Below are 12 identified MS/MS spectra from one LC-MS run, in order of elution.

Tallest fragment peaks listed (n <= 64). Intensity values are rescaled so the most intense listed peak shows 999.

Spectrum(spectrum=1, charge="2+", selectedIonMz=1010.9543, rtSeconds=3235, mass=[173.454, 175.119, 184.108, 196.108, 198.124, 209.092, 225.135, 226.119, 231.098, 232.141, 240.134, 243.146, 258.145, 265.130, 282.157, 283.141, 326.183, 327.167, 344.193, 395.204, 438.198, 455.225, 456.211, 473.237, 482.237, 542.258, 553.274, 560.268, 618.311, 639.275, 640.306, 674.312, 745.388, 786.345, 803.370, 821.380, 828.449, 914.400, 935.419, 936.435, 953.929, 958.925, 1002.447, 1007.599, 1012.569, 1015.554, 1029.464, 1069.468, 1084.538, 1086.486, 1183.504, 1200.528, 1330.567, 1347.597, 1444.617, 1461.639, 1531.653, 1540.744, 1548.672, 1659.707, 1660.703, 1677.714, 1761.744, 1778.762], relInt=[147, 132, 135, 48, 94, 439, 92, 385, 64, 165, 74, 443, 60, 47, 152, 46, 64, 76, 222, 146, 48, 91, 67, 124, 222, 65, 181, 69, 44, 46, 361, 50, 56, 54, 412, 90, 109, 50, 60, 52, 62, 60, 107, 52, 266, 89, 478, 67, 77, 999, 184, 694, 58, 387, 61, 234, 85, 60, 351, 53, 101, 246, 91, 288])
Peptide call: NKTESNFNGPEYSASYGR
Posterior probability: 99%
Lower-ranked matches: none close
Ion assignments: y(1) at 175.12 | b(2)-18 at 225.14 | b(2)-17 at 226.12 | internal-TE at 231.10 | y(2) at 232.14 | b(2) at 243.15 | b(3)-18 at 326.18 | b(3)-17 at 327.17 | b(3) at 344.19 | y(3) at 395.20 | b(4)-18 at 455.23 | b(4)-17 at 456.21 | b(4) at 473.24 | y(4) at 482.24 | b(5)-18 at 542.26 | y(5) at 553.27 | b(5) at 560.27 | y(6) at 640.31 | b(6) at 674.31 | y(7)-17 at 786.35 | y(7) at 803.37 | b(7) at 821.38 | y(8)-18 at 914.40 | b(8) at 935.42 | y(17)(2+) at 953.93 | parent-17(2+) at 1002.45 | y(9) at 1029.46 | y(10)-17 at 1069.47 | y(10) at 1086.49 | y(11)-17 at 1183.50 | y(11) at 1200.53 | y(12)-17 at 1330.57 | y(12) at 1347.60 | y(13)-17 at 1444.62 | y(13) at 1461.64 | y(14)-17 at 1531.65 | y(14) at 1548.67 | y(15)-18 at 1659.71 | y(15)-17 at 1660.70 | y(15) at 1677.71 | y(16)-17 at 1761.74 | y(16) at 1778.76

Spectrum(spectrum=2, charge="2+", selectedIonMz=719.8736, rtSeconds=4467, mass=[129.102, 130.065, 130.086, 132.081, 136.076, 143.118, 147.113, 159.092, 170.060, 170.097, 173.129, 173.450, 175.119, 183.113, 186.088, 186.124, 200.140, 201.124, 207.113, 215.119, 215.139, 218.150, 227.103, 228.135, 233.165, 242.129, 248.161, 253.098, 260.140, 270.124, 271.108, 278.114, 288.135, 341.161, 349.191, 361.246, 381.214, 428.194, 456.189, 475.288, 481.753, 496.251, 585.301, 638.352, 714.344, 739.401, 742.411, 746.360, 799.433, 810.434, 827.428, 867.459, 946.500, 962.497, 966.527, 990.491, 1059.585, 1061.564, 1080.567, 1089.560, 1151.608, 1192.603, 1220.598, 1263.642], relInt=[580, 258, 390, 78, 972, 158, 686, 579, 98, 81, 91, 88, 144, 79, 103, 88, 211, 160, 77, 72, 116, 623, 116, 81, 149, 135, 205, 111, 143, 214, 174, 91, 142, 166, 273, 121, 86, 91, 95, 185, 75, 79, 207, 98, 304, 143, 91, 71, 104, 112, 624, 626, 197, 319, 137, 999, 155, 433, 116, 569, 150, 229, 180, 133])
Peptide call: WTANVGATYNITK
Posterior probability: 99%
Lower-ranked matches: none close
Ion assignments: y(1)-18 at 129.10 | y(1)-17 at 130.09 | Imm-Y at 136.08 | y(1) at 147.11 | Imm-W at 159.09 | internal-VGA at 228.14 | y(2) at 248.16 | a(2) at 260.14 | b(2)-18 at 270.12 | b(2) at 288.14 | b(3)-18 at 341.16 | y(3) at 361.25 | b(4)-17 at 456.19 | y(4) at 475.29 | y(5) at 638.35 | y(6) at 739.40 | y(7) at 810.43 | y(8) at 867.46 | y(9) at 966.53 | y(10) at 1080.57 | y(11) at 1151.61
Likely co-fragmented peptide: GISGKEGIFGIYAK (2+, m/z 720.40): y(2) at 218.15 | y(3) at 381.21 | b(8) at 742.41 | b(10) at 946.50 | b(11) at 1059.59

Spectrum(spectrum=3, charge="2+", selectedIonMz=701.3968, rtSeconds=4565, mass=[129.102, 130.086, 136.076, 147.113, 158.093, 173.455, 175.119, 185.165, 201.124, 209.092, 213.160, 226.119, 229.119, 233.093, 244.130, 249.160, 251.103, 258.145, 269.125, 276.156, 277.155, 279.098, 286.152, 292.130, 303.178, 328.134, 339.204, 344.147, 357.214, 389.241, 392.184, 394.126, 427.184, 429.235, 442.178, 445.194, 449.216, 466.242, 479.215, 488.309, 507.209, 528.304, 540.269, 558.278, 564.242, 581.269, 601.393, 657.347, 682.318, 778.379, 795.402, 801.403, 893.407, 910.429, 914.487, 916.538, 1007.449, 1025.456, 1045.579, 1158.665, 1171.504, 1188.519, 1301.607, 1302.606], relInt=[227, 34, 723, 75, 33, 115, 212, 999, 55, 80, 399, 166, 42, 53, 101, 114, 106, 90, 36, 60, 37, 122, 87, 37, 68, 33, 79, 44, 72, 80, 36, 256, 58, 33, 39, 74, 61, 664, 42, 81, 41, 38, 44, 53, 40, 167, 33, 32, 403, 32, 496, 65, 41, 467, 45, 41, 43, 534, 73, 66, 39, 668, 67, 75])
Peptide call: DKLEDTVIVIEK
Posterior probability: 90%
Lower-ranked matches: none close
Ion assignments: y(1)-18 at 129.10 | y(1)-17 at 130.09 | y(1) at 147.11 | b(2)-18 at 226.12 | b(2) at 244.13 | y(2)-18 at 258.15 | y(2) at 276.16 | b(3)-18 at 339.20 | b(3) at 357.21 | y(3) at 389.24 | y(4) at 488.31 | y(5) at 601.39 | b(7) at 801.40 | b(8) at 914.49 | y(8) at 916.54 | y(9) at 1045.58 | y(10) at 1158.67
Likely co-fragmented peptide: VLYDDLTDYQR (2+, m/z 700.84): y(1) at 175.12 | b(2) at 213.16 | y(2) at 303.18 | y(3) at 466.24 | y(4) at 581.27 | y(5) at 682.32 | y(6) at 795.40 | y(7) at 910.43 | y(8) at 1025.46 | y(9) at 1188.52 | y(10) at 1301.61

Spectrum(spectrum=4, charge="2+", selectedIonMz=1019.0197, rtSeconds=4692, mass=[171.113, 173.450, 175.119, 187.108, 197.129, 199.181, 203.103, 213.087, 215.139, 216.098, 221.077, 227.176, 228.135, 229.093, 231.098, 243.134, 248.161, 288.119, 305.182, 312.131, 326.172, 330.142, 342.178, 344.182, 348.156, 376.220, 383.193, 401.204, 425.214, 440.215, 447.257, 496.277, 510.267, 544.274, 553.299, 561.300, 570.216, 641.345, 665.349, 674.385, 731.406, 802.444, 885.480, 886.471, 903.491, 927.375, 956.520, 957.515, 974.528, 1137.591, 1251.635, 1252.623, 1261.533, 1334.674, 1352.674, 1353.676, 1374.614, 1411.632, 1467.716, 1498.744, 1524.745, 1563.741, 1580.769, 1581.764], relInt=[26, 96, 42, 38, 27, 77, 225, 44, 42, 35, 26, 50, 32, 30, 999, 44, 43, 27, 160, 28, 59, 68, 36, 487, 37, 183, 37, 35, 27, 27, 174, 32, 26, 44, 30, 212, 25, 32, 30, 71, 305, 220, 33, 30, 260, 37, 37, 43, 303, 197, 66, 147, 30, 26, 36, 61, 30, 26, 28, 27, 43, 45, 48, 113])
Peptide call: TELLGGNTNYATAGLNAAGTK
Posterior probability: 99%
Lower-ranked matches: none close
Ion assignments: internal-LG at 171.11 | internal-LL-28 at 199.18 | a(2) at 203.10 | b(2)-18 at 213.09 | internal-EL-28 at 215.14 | internal-NT at 216.10 | internal-LL at 227.18 | internal-LN at 228.14 | internal-GGN at 229.09 | b(2) at 231.10 | internal-EL at 243.13 | y(2) at 248.16 | y(3) at 305.18 | internal-NTN-18 at 312.13 | b(3)-18 at 326.17 | internal-NTN at 330.14 | internal-LGGN at 342.18 | b(3) at 344.18 | y(4) at 376.22 | y(5) at 447.26 | b(5)-18 at 496.28 | y(6)-17 at 544.27 | b(6)-18 at 553.30 | y(6) at 561.30 | y(7) at 674.39 | y(8) at 731.41 | y(9) at 802.44 | y(10)-18 at 885.48 | y(10)-17 at 886.47 | y(10) at 903.49 | y(11)-18 at 956.52 | y(11)-18+i at 957.52 | y(11) at 974.53 | y(12) at 1137.59 | y(13) at 1251.64 | y(14)-18 at 1334.67 | y(14) at 1352.67 | y(17)-17 at 1563.74 | y(17) at 1580.77

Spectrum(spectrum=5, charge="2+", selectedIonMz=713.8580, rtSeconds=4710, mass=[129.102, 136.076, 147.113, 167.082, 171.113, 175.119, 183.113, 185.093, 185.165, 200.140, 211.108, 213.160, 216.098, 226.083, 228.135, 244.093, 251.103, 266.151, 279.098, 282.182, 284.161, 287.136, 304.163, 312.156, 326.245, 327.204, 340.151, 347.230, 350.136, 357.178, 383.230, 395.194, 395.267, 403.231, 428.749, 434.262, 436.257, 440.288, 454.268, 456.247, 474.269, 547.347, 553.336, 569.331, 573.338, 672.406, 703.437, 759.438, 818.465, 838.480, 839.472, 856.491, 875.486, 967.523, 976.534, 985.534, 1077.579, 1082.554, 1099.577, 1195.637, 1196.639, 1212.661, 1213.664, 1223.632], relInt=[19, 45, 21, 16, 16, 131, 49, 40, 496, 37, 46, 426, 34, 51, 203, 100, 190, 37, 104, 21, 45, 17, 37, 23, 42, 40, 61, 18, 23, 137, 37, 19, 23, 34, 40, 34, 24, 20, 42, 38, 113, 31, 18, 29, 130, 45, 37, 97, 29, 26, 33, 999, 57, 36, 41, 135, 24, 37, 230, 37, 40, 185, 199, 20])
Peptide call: DYATTGDGVLSSLK
Posterior probability: 90%
Lower-ranked matches: none close
Ion assignments: y(1)-18 at 129.10 | Imm-Y at 136.08 | y(1) at 147.11 | a(2) at 251.10 | b(2) at 279.10 | y(3) at 347.23 | b(3) at 350.14 | y(4) at 434.26 | y(5) at 547.35 | y(7) at 703.44 | y(8) at 818.47 | y(9) at 875.49 | y(10) at 976.53 | y(11) at 1077.58
Likely co-fragmented peptide: IVLNEPSVVAVER (2+, m/z 712.91): y(1) at 175.12 | b(2) at 213.16 | y(2) at 304.16 | b(3) at 326.25 | y(3) at 403.23 | b(4) at 440.29 | y(4) at 474.27 | b(5) at 569.33 | y(5) at 573.34 | y(6) at 672.41 | y(7) at 759.44 | y(8) at 856.49 | y(9) at 985.53 | y(10) at 1099.58 | y(11) at 1212.66

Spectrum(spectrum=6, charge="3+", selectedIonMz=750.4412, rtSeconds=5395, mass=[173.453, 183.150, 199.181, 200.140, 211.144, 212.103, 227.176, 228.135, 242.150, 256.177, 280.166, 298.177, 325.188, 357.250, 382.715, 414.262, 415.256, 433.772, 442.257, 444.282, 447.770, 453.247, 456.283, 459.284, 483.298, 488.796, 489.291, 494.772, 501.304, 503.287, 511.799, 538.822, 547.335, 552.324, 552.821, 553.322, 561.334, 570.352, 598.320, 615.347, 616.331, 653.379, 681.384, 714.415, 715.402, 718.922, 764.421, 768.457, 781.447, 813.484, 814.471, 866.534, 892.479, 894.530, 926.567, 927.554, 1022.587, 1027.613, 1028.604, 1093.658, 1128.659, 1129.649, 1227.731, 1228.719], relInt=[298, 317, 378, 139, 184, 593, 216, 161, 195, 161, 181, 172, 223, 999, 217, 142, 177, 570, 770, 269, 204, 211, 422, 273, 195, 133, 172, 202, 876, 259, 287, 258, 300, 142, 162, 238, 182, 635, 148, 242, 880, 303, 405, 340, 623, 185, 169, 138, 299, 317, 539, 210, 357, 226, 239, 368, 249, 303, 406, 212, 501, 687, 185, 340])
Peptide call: RVWKPNLQVTTLVVNGSPIK
Posterior probability: 99%
Lower-ranked matches: none close
Ion assignments: internal-PI-28 at 183.15 | internal-NL-28 at 200.14 | internal-PI at 211.14 | internal-PN at 212.10 | internal-NL at 228.14 | y(5)-18(2+) at 242.15 | b(2) at 256.18 | internal-SPI-18 at 280.17 | internal-SPI at 298.18 | internal-PNL at 325.19 | y(3) at 357.25 | b(6)-17(2+) at 382.72 | a(3) at 414.26 | internal-VTTL at 415.26 | b(3) at 442.26 | y(4) at 444.28 | b(7)(2+) at 447.77 | internal-PNLQ at 453.25 | y(5)-18 at 483.30 | y(5) at 501.30 | b(8)-17(2+) at 503.29 | b(8)(2+) at 511.80 | b(9)-18(2+) at 552.32 | b(9)-17(2+) at 552.82 | b(4)-17 at 553.32 | b(9)(2+) at 561.33 | b(4) at 570.35 | y(6)-17 at 598.32 | y(6) at 615.35 | b(11)-18(2+) at 653.38 | y(7) at 714.42 | b(12)(2+) at 718.92 | b(6)-17 at 764.42 | b(13)(2+) at 768.46 | b(6) at 781.45 | y(8) at 813.48 | a(7) at 866.53 | b(7) at 894.53 | y(9) at 926.57 | b(8) at 1022.59 | y(10) at 1027.61 | y(11) at 1128.66 | y(12) at 1227.73

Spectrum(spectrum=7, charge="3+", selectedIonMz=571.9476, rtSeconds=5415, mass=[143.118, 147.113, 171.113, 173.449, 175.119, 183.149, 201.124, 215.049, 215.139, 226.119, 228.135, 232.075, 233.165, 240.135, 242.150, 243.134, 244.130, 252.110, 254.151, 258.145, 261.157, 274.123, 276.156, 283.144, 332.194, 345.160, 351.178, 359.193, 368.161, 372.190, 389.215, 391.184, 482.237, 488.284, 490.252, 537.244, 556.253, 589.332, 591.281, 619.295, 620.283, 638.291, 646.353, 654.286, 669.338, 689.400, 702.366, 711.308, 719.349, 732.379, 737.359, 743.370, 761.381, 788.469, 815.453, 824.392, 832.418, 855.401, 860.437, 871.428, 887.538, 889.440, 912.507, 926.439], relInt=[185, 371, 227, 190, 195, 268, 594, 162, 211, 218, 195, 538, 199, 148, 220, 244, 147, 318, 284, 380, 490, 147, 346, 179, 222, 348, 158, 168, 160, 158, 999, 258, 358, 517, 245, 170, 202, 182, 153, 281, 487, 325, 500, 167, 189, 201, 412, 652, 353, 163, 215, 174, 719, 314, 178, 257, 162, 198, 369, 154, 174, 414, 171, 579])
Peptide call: AC(+57.02)LFYGLGADGTVGANK
Posterior probability: 99%
Lower-ranked matches: none close
Ion assignments: y(1) at 147.11 | internal-GLG at 228.14 | b(2) at 232.08 | internal-GTV-18 at 240.14 | internal-LGA at 242.15 | y(2)-17 at 244.13 | internal-GTV at 258.15 | y(2) at 261.16 | y(3) at 332.19 | b(3) at 345.16 | internal-FYG at 368.16 | y(4)-17 at 372.19 | y(4) at 389.22 | y(5) at 488.28 | y(6) at 589.33 | y(7) at 646.35 | y(8)-18 at 743.37 | y(8) at 761.38 | y(9) at 832.42 | y(10)-18 at 871.43 | y(10) at 889.44
Likely co-fragmented peptide: GGHVDATVLGALEVDEK (3+, m/z 570.63): b(3) at 252.11 | y(2) at 276.16 | b(4) at 351.18 | y(3) at 391.18 | y(4) at 490.25 | b(6) at 537.24 | y(5) at 619.30 | b(7) at 638.29 | y(6) at 732.38 | b(8) at 737.36 | y(8) at 860.44

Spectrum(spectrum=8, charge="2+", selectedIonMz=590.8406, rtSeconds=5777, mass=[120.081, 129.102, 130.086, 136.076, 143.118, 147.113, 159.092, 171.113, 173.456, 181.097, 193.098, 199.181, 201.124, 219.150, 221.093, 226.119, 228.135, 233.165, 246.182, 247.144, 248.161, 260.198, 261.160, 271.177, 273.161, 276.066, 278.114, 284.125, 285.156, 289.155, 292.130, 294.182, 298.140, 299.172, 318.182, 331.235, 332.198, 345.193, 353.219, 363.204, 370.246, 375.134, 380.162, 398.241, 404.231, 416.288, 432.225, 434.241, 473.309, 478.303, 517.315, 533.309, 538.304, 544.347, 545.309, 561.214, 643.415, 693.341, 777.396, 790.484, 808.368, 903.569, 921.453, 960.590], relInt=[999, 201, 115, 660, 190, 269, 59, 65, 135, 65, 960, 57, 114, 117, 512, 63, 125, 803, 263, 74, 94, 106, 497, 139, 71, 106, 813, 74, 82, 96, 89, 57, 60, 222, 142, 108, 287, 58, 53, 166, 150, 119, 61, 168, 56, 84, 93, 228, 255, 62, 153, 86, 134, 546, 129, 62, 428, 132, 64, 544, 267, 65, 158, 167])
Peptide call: GYGLFVAGGIVK
Posterior probability: 99%
Lower-ranked matches: none close
Ion assignments: Imm-F at 120.08 | y(1)-18 at 129.10 | y(1)-17 at 130.09 | Imm-Y at 136.08 | internal-GL-28 at 143.12 | y(1) at 147.11 | internal-GL at 171.11 | a(2) at 193.10 | internal-FV-28 at 219.15 | b(2) at 221.09 | internal-VAG at 228.14 | internal-LF-28 at 233.17 | y(2) at 246.18 | internal-FV at 247.14 | internal-LF at 261.16 | b(3) at 278.11 | internal-VAGG at 285.16 | internal-AGGI at 299.17 | internal-GLF at 318.18 | y(4) at 416.29 | y(5) at 473.31 | y(6) at 544.35 | y(7) at 643.42 | y(8) at 790.48 | y(9) at 903.57 | y(10) at 960.59

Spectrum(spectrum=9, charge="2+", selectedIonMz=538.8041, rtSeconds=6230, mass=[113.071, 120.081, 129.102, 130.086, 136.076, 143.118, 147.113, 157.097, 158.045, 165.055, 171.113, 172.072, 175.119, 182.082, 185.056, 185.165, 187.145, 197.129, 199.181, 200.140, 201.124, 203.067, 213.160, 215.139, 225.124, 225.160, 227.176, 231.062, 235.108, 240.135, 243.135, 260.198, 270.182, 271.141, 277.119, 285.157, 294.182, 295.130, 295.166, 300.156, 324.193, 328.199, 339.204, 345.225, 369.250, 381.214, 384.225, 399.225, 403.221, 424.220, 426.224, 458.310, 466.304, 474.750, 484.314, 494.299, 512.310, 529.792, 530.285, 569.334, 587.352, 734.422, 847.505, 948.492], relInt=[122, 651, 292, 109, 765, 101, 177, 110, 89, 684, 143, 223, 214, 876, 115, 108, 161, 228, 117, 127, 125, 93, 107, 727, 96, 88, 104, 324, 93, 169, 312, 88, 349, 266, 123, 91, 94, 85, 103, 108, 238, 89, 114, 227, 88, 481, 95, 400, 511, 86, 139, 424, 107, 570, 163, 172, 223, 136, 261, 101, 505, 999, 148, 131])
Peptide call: EIVGLVGNIY
Posterior probability: 99%
Lower-ranked matches: none close
Ion assignments: Imm-Y at 136.08 | y(1) at 182.08 | a(2) at 215.14 | b(2)-18 at 225.12 | b(2) at 243.14 | internal-IVG at 270.18 | internal-VGN at 271.14 | internal-GNI at 285.16 | y(2) at 295.17 | b(3)-18 at 324.19 | internal-VGLV at 369.25 | b(4)-18 at 381.21 | internal-LVGN at 384.23 | b(4) at 399.23 | a(5) at 484.31 | b(5)-18 at 494.30 | b(5) at 512.31

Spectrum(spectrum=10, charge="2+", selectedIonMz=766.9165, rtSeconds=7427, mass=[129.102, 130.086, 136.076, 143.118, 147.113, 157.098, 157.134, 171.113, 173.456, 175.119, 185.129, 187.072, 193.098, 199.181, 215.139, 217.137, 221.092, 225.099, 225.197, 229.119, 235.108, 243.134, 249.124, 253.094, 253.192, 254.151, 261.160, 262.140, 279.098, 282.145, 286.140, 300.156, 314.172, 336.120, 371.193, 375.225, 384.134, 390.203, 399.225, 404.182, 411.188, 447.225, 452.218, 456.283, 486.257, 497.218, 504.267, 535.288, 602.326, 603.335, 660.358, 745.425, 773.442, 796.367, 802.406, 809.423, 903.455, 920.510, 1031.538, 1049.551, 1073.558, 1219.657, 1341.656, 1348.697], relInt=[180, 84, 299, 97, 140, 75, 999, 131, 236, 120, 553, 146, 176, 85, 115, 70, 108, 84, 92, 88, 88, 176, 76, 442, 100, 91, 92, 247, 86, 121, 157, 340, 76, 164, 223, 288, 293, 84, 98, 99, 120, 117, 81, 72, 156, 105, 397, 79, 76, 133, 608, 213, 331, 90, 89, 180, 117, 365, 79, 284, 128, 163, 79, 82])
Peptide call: ALEGLEFLGVELDK
Posterior probability: 99%
Lower-ranked matches: none close
Ion assignments: y(1)-18 at 129.10 | y(1)-17 at 130.09 | internal-GL-28 at 143.12 | y(1) at 147.11 | internal-GV at 157.10 | a(2) at 157.13 | internal-GL at 171.11 | b(2) at 185.13 | internal-EG at 187.07 | internal-LE-28 at 215.14 | internal-VE at 229.12 | internal-LE at 243.13 | internal-FL at 261.16 | y(2) at 262.14 | internal-LEG-18 at 282.15 | internal-GVE at 286.14 | internal-LEG at 300.16 | b(3) at 314.17 | b(4) at 371.19 | y(3) at 375.23 | internal-LEF at 390.20 | internal-LGVE at 399.23 | internal-GLEF at 447.23 | y(4)-18 at 486.26 | y(4) at 504.27 | y(5) at 603.34 | y(6) at 660.36 | y(7) at 773.44 | y(8) at 920.51 | y(9)-18 at 1031.54 | y(9) at 1049.55 | y(11) at 1219.66 | y(12) at 1348.70

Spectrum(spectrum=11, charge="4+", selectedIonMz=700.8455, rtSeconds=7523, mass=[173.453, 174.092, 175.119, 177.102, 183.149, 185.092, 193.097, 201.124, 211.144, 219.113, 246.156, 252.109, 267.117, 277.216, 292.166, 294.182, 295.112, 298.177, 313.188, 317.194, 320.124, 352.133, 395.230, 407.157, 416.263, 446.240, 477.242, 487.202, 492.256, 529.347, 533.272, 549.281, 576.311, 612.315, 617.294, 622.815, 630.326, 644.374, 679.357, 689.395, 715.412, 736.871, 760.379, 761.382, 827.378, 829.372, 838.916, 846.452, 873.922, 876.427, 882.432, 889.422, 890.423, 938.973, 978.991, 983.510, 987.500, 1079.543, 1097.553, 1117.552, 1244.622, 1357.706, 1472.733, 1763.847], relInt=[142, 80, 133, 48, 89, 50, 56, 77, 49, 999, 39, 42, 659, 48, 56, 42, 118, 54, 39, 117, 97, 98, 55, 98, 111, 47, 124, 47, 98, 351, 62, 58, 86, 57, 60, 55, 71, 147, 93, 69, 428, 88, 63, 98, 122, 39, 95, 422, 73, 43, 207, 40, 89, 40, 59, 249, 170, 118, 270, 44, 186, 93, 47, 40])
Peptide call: YMGYKPSPLSGFDLFNHMADIVAAR
Posterior probability: 99%
Lower-ranked matches: none close
Ion assignments: y(1) at 175.12 | internal-PL-28 at 183.15 | internal-PS at 185.09 | internal-LS at 201.12 | internal-PL at 211.14 | y(2) at 246.16 | internal-NH at 252.11 | a(2) at 267.12 | internal-YK at 292.17 | b(2) at 295.11 | internal-SPL at 298.18 | internal-KPS at 313.19 | y(3) at 317.19 | internal-GFD at 320.12 | b(3) at 352.13 | internal-PSPL at 395.23 | internal-SGFD at 407.16 | y(4) at 416.26 | internal-GYKP at 446.24 | y(9)(2+) at 492.26 | y(5) at 529.35 | y(10)(2+) at 549.28 | internal-PLSGFD at 617.29 | y(11)(2+) at 622.82 | y(6) at 644.37 | y(12)(2+) at 679.36 | y(7) at 715.41 | y(13)(2+) at 736.87 | b(7) at 827.38 | y(15)(2+) at 838.92 | y(8) at 846.45 | y(16)-17(2+) at 873.92 | y(16)(2+) at 882.43 | y(17)(2+) at 938.97 | y(18)-17(2+) at 978.99 | y(9) at 983.51 | y(18)(2+) at 987.50 | y(20)(2+) at 1079.54 | y(10) at 1097.55 | y(11) at 1244.62 | y(12) at 1357.71 | y(13) at 1472.73 | y(16) at 1763.85

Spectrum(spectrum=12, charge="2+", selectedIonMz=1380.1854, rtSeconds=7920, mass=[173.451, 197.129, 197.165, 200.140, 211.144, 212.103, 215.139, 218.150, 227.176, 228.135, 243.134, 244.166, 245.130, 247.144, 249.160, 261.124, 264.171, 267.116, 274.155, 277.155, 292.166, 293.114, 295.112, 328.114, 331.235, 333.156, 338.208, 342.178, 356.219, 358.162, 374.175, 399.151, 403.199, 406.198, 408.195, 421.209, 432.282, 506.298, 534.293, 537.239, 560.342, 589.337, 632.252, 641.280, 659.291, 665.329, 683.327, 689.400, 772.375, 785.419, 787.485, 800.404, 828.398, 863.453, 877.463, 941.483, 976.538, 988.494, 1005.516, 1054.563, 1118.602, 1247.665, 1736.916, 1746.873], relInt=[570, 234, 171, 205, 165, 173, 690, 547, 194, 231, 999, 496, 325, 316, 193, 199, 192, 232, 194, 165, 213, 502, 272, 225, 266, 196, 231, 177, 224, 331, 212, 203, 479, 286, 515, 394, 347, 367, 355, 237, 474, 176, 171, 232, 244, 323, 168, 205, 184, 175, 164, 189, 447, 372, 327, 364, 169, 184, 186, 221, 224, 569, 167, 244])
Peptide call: ELLEDTAELGPYFYIQGMGQFLPK
Posterior probability: 90%
Lower-ranked matches: none close
Ion assignments: a(2) at 215.14 | b(2) at 243.13 | y(2) at 244.17 | internal-GQF at 333.16 | b(3)-18 at 338.21 | b(3) at 356.22 | internal-LED at 358.16 | internal-PYF at 408.20 | b(6)-18 at 683.33 | y(6) at 689.40 | b(7) at 772.38 | y(8) at 877.46 | y(9)-17 at 988.49 | y(9) at 1005.52 | y(10) at 1118.60

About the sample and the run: The sample material stems from Fusobacterium nucleatum subsp. nucleatum ATCC 23726. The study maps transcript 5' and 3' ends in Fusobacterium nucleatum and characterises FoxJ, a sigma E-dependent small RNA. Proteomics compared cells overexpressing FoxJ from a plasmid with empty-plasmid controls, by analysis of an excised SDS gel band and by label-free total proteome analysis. Digestion of the proteins employed trypsin. The instrument was Orbitrap Fusion, and the fragmentation method was HCD.